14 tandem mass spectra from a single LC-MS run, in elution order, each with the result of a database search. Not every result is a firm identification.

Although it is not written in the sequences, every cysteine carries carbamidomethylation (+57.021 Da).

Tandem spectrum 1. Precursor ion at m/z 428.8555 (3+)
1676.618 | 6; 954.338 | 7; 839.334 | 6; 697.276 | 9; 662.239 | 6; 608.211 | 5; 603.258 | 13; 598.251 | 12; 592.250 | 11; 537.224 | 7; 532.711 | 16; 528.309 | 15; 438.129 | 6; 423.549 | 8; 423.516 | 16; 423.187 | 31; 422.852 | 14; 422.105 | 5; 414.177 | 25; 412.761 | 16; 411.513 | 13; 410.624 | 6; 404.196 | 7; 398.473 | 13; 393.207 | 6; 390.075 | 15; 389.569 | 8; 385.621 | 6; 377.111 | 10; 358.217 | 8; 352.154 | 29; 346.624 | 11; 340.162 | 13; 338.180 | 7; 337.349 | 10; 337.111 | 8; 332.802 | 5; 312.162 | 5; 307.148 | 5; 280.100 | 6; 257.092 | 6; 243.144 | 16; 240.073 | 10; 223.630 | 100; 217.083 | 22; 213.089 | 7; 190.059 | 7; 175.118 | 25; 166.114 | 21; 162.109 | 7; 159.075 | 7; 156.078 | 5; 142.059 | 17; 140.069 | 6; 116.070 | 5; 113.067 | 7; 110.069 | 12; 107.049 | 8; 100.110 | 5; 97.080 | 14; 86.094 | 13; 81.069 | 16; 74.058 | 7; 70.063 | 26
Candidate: no peptide assigned

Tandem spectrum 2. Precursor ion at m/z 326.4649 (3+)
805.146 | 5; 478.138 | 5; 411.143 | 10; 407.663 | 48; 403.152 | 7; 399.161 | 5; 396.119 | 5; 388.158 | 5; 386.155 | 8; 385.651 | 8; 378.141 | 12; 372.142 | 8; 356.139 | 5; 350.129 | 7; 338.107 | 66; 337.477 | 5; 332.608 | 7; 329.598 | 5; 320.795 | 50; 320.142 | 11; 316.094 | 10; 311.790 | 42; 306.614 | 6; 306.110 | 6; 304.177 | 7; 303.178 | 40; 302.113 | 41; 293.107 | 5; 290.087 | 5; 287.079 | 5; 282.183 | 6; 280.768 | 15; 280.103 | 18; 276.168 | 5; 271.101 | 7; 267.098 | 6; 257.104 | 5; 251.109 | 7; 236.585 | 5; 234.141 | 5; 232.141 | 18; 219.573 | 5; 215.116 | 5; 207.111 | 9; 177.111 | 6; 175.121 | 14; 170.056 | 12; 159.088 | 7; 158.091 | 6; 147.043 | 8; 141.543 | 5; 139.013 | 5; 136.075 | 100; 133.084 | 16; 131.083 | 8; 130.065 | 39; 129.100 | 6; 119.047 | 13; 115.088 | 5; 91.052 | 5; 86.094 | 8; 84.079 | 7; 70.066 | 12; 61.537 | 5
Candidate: YAWTDAGR, carrying a calcium ion in place of two protons (+37.947 Da) at an undetermined site - probable, 90%
Annotation: 136.08 [immonium Y], 158.09 [y(1)-17], 175.12 [y(1)], 207.11 [a(2)], 215.12 [y(2)-17], 219.57 [y(4)-18^2], 232.14 [y(2)], 303.18 [y(3)], 320.80 [precursor-17^3], 372.14 [y(6)^2], 407.66 [y(7)^2]

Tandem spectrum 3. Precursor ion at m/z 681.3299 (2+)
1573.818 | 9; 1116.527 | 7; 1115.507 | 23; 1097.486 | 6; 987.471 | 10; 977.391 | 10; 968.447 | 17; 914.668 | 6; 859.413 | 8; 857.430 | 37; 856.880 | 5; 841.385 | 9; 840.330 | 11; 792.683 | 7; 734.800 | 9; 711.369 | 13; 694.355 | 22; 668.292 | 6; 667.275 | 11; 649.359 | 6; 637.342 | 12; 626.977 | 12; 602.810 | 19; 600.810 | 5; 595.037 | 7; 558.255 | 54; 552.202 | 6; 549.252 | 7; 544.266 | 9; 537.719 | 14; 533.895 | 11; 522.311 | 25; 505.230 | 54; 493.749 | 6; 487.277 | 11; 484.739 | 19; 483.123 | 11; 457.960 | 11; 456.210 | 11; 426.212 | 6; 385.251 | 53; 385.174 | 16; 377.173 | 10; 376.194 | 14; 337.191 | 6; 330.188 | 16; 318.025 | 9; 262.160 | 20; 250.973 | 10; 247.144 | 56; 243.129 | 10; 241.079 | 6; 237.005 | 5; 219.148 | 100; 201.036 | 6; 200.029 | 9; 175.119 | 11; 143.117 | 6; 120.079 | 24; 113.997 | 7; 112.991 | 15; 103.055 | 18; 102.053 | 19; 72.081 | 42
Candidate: FVEEYGDHPIR - confident, 99%
Cleavage: one end was not made by the enzyme
Annotation: 72.08 [immonium V], 102.05 [immonium E], 120.08 [immonium F], 175.12 [y(1)], 219.15 [a(2)], 247.14 [b(2)], 385.25 [y(3)], 484.74 [y(8)-18^2], 505.23 [b(4)], 522.31 [y(4)], 537.72 [b(9)^2], 549.25 [y(9)-18^2], 558.26 [y(9)^2], 637.34 [y(5)], 668.29 [b(5)], 694.36 [y(6)], 840.33 [b(7)], 857.43 [y(7)], 968.45 [y(8)-18], 977.39 [b(8)], 1097.49 [y(9)-18], 1115.51 [y(9)]

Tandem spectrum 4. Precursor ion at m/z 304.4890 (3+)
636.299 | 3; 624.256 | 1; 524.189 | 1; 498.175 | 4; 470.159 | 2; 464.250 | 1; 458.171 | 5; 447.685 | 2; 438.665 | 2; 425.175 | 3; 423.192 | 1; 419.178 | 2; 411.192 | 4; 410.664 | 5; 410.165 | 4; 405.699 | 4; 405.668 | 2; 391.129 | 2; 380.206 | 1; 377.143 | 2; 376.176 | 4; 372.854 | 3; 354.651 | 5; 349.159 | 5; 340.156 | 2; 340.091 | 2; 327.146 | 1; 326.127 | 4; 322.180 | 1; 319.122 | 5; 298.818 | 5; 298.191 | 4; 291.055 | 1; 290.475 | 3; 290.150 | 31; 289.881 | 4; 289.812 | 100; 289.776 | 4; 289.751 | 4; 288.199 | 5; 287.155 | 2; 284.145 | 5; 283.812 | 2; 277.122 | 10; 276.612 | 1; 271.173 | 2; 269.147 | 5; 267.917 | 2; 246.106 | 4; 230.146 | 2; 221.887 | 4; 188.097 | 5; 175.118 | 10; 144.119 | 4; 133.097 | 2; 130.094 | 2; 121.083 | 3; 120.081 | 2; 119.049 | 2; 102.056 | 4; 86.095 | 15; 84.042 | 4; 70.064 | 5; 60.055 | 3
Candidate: TLLEELR and a calcium ion in place of two protons (+37.947 Da), position not fixed by the fragments - possible, 40% / anything else - possible, 60%
Annotation: 84.04 [immonium E-18], 86.10 [immonium L/I], 175.12 [y(1)], 271.17 [y(2)-17], 288.20 [y(2)], 340.16 [y(5)-18^2], 349.16 [y(5)^2], 405.70 [y(6)^2]

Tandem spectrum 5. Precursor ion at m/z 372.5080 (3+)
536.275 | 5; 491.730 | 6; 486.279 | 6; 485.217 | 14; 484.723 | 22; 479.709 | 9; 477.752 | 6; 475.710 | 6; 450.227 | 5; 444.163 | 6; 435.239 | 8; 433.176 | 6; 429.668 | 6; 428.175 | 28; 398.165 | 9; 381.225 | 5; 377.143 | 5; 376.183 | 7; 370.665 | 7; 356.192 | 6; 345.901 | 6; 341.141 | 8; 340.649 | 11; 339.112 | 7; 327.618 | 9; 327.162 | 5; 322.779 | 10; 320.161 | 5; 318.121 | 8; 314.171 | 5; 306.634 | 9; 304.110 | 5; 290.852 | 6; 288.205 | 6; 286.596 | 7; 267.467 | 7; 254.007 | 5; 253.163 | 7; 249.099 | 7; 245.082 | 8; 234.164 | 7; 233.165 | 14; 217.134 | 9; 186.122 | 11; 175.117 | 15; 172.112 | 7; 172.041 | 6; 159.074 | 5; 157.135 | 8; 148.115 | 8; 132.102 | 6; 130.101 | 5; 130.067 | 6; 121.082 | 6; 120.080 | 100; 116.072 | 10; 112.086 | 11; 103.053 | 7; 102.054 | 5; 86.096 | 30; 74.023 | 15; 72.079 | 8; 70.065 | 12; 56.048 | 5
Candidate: FLDGEVEIR, carrying a calcium ion in place of two protons (+37.947 Da) at an undetermined site - probable, 90%
Annotation: 72.08 [immonium V], 86.10 [immonium L/I], 102.05 [immonium E], 112.09 [immonium R-17], 120.08 [immonium F], 175.12 [y(1)], 233.17 [a(2)], 288.21 [y(2)], 370.67 [y(6)^2], 376.18 [b(3)], 428.18 [y(7)^2], 475.71 [y(8)-18^2], 484.72 [y(8)^2]

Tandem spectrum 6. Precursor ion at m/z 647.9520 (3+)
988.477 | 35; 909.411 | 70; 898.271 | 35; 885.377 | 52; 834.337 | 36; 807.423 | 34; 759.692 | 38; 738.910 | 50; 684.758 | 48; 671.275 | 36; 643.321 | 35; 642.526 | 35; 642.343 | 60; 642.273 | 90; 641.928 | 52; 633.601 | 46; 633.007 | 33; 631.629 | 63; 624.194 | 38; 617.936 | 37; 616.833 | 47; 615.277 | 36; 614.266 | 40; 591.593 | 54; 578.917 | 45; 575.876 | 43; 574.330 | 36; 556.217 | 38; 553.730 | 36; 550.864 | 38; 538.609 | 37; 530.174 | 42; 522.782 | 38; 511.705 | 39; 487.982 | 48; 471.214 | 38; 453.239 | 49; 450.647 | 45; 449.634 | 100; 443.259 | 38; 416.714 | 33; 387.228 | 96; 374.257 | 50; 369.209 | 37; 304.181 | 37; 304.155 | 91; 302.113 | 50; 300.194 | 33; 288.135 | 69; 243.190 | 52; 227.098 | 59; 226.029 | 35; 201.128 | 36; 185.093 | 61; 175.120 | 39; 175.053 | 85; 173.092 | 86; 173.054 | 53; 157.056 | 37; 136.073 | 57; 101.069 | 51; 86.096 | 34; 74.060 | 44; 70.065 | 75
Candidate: TAEQEADDIVEEAEAKR + a calcium ion in place of two protons (+37.947 Da) (site open) - possible, 40% / anything else - possible, 60%
Annotation: 74.06 [a(1)], 86.10 [immonium L/I], 101.07 [immonium Q], 173.09 [b(2)], 175.12 [y(1)], 374.26 [y(3)], 416.71 [y(7)^2], 522.78 [y(9)^2], 574.33 [y(5)], 614.27 [y(16)^3], 642.27 [precursor-17^3], 885.38 [y(15)^2], 898.27 [b(8)]

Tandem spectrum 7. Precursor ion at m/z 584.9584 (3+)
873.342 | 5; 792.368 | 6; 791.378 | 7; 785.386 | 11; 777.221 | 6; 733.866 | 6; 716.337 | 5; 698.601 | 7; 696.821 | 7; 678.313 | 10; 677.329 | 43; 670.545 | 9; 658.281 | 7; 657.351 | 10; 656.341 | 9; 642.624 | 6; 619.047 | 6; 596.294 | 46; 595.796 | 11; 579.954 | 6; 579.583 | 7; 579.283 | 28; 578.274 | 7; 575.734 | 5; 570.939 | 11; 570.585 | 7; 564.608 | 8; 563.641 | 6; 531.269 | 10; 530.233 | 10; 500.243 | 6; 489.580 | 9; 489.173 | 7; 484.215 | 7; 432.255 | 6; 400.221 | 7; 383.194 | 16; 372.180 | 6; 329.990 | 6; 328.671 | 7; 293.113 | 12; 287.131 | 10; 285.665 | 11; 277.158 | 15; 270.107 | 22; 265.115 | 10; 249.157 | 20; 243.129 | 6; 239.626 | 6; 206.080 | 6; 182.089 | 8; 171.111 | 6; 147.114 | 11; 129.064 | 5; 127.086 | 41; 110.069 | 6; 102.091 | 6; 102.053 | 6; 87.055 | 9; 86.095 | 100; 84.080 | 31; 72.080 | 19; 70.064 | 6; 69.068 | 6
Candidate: K(+43.01)DIYEYIESHGTVR - probable, 85% / anything else - unlikely, 15%
Annotation: 72.08 [immonium V], 86.10 [immonium L/I], 102.05 [immonium E], 110.07 [immonium H], 265.12 [int. YE-28], 270.11 [b(2)-17], 287.13 [b(2)], 293.11 [int. YE], 328.67 [y(6)^2], 383.19 [b(3)-17], 400.22 [b(3)], 432.26 [y(4)], 489.58 [y(12)^3], 531.27 [y(9)^2], 579.28 [precursor-17^3], 595.80 [y(10)^2], 656.34 [y(6)], 677.33 [y(11)^2], 733.87 [y(12)^2], 785.39 [y(7)], 791.38 [y(13)^2]

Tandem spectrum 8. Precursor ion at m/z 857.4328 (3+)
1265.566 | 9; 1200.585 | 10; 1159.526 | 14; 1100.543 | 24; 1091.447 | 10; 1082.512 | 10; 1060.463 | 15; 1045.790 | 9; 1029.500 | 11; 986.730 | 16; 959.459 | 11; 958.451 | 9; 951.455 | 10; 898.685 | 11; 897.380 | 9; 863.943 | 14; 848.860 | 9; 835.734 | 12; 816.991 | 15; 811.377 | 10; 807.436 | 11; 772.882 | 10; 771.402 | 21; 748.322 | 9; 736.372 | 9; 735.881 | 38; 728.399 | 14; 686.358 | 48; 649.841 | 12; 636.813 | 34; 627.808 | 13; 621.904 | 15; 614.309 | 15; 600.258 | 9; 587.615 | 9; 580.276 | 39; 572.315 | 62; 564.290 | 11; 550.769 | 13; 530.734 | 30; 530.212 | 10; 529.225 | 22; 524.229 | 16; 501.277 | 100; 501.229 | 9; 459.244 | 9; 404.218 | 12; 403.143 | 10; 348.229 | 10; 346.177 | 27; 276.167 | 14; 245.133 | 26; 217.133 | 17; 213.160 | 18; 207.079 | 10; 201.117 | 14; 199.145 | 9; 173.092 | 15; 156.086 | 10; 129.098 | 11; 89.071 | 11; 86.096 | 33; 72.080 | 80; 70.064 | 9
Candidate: MITGASQADNAVLVVAADDGVAPQTR - confident, 99%
Cleavage: one end was not made by the enzyme
Annotation: 70.06 [immonium P], 72.08 [immonium V], 86.10 [immonium L/I], 199.15 [int. VV], 213.16 [int. VL], 217.13 [a(2)], 245.13 [b(2)], 276.17 [y(2)], 346.18 [b(3)], 404.22 [y(3)], 501.28 [y(4)], 550.77 [y(11)^2], 572.32 [y(5)], 649.84 [y(13)^2], 728.40 [y(7)], 958.45 [y(9)], 1029.50 [y(10)], 1060.46 [b(11)], 1082.51 [y(11)-18], 1100.54 [y(11)], 1159.53 [b(12)]

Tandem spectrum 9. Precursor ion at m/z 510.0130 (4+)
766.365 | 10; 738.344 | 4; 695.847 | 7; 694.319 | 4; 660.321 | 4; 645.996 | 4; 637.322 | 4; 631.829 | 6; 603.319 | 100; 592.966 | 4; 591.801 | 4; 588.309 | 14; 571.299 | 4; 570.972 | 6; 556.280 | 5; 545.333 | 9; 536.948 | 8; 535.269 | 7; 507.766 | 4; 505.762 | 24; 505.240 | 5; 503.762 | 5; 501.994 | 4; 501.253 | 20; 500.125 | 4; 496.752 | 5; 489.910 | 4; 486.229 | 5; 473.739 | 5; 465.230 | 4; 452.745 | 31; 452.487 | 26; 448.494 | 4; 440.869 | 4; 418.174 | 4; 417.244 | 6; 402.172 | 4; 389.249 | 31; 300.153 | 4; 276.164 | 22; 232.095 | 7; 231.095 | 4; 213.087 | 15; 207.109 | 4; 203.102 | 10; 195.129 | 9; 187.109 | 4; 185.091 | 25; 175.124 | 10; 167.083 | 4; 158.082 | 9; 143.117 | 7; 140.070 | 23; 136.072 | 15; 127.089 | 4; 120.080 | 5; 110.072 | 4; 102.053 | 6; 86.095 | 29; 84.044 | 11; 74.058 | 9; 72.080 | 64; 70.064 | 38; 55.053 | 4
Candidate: none found

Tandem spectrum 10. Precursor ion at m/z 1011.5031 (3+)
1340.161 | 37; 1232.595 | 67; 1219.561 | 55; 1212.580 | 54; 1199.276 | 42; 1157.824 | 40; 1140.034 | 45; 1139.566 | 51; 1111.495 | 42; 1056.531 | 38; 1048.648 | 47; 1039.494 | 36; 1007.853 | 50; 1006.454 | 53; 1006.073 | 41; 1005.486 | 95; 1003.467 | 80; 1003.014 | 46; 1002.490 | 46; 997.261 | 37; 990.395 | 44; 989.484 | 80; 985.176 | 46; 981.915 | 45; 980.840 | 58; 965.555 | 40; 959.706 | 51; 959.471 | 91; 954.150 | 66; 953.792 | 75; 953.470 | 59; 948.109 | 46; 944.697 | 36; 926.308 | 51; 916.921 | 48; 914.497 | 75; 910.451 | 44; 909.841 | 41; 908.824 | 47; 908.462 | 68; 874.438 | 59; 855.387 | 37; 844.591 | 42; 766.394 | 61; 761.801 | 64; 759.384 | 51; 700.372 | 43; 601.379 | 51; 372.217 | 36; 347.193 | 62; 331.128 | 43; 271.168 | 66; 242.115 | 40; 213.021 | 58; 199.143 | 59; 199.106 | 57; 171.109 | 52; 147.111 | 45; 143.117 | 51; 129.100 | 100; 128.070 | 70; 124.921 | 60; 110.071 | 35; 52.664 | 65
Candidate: GVPTTLWTYYHAGILDNTDPDTAAK(+43.01)IR - possible, 40% / anything else - possible, 60%
Annotation: 110.07 [immonium H], 129.10 [a(2)], 601.38 [y(5)], 914.50 [y(8)], 959.47 [y(25)^3], 1002.49 [b(18)^2], 1005.49 [precursor-18^3], 1139.57 [y(20)^2], 1232.60 [y(21)^2]

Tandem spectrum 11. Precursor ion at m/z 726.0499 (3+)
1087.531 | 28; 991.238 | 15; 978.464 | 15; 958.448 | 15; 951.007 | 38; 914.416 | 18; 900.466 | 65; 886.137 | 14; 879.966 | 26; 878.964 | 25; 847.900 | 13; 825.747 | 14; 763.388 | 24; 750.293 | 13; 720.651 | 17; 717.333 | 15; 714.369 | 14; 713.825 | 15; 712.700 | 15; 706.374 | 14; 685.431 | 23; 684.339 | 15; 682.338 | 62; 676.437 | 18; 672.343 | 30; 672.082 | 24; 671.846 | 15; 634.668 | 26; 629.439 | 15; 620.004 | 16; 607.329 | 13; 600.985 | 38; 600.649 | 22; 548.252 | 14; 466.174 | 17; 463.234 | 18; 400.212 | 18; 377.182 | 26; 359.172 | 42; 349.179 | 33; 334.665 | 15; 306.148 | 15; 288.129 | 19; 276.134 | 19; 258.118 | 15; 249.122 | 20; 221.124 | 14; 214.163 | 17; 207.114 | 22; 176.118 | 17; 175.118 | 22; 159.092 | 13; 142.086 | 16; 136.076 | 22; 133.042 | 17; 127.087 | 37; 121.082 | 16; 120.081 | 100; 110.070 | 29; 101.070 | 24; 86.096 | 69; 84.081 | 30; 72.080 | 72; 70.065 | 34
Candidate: AGFTPNVFAALAYK(+43.01)PSHWR - unlikely, 25% / anything else - likely, 75%
Annotation: 70.07 [immonium P], 72.08 [immonium V], 86.10 [immonium L/I], 101.07 [a(2)], 110.07 [immonium H], 120.08 [immonium F], 136.08 [immonium Y], 159.09 [immonium W], 175.12 [y(1)], 249.12 [int. FT], 276.13 [b(3)], 359.17 [b(4)-18], 377.18 [b(4)], 671.85 [y(11)^2], 682.34 [y(5)], 900.47 [y(15)^2], 1087.53 [y(8)]

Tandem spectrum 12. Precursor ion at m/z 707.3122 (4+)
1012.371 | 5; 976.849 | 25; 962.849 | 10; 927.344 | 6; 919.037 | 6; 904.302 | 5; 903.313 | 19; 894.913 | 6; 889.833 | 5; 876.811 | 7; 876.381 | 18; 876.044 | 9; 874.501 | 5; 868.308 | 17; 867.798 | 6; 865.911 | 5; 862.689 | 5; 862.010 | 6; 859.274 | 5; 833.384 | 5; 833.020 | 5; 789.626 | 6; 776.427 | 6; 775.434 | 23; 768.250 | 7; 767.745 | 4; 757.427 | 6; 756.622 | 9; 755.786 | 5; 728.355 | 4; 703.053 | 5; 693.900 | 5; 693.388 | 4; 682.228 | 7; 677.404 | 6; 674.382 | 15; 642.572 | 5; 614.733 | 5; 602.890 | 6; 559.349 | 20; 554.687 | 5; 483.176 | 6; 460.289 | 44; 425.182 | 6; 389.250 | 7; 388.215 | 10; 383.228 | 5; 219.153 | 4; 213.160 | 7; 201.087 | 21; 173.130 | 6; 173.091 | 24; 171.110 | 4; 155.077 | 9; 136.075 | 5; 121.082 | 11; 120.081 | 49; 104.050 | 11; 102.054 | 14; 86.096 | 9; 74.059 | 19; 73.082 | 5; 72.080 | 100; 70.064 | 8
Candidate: AEM(+15.99)DETHEAFDAYADAFVTDVATLR with a sodium ion in place of a proton (+21.982 Da); the site is not settled - possible, 40% / anything else - possible, 60%
Annotation: 72.08 [immonium V], 73.08 [immonium V M+1], 74.06 [immonium T], 86.10 [immonium L/I], 102.05 [immonium E], 104.05 [immonium M], 120.08 [immonium F], 136.08 [immonium Y], 173.09 [a(2)], 201.09 [b(2)], 388.22 [y(7)^2], 389.25 [y(3)], 460.29 [y(4)], 559.35 [y(5)], 674.38 [y(6)], 703.05 [precursor-17^4], 757.43 [y(7)-18], 775.43 [y(7)], 867.80 [b(15)^2], 874.50 [y(8)], 876.04 [y(23)^3], 876.38 [y(23)^3 M+1], 976.85 [b(17)^2]

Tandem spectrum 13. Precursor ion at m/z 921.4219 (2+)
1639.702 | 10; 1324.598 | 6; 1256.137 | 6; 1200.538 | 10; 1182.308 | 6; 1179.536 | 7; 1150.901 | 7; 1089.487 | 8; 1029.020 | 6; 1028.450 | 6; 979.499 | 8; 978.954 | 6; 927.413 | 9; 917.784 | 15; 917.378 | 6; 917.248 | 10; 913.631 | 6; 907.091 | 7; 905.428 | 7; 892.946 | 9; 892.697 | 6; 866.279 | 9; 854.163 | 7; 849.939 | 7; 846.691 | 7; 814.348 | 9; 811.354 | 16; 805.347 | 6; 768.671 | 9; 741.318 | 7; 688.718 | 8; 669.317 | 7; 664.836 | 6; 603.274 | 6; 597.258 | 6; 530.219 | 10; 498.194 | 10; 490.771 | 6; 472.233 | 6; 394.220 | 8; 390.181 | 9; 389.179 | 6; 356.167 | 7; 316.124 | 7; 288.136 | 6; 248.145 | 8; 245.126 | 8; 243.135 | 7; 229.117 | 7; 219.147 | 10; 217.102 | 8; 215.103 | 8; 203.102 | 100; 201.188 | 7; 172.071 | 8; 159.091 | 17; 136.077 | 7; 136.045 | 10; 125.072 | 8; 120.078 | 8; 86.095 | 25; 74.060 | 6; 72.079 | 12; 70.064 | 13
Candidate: no peptide assigned

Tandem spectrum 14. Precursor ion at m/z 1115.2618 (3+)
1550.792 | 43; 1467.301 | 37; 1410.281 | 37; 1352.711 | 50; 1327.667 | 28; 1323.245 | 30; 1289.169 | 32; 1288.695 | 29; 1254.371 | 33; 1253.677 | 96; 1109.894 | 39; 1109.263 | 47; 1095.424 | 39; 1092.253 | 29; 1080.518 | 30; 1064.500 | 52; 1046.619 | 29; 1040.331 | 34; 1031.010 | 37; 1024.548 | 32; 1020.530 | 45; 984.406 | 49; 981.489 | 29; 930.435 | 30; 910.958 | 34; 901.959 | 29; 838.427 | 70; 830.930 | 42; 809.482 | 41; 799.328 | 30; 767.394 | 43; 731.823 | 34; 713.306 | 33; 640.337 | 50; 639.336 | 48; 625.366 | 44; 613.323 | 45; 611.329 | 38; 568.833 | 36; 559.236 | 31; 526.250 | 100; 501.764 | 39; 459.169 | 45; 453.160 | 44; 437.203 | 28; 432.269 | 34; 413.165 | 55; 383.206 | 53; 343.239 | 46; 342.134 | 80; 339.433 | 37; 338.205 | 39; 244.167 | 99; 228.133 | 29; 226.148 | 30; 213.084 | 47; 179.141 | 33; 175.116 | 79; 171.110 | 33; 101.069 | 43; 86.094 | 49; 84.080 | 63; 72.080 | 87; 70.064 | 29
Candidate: APDEIIQATVQEDVDVLGISILSGAHN(+0.98)TLVPK - likely, 75% / APDEIIQATVQEDVDVLGISILSGAHNTLVPK isolated at M+1 - unlikely, 5% / anything else - unlikely, 20%
Annotation (top candidate): 70.06 [immonium P], 72.08 [immonium V], 84.08 [immonium K-17], 86.09 [immonium L/I], 244.17 [y(2)], 343.24 [y(3)], 413.17 [b(4)], 459.17 [int. EDVD], 526.25 [b(5)], 639.34 [b(6)], 767.39 [b(7)], 838.43 [b(8)], 1020.53 [b(10)-18], 1024.55 [y(10)], 1109.26 [precursor-18^3], 1253.68 [y(24)^2], 1289.17 [y(25)^2], 1327.67 [b(26)-18^2], 1550.79 [b(30)^2]

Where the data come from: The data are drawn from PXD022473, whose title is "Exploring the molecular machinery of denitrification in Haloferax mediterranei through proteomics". Sample organism: Haloferax mediterranei ATCC 33500. The digestion used trypsin. Fragmented by CID.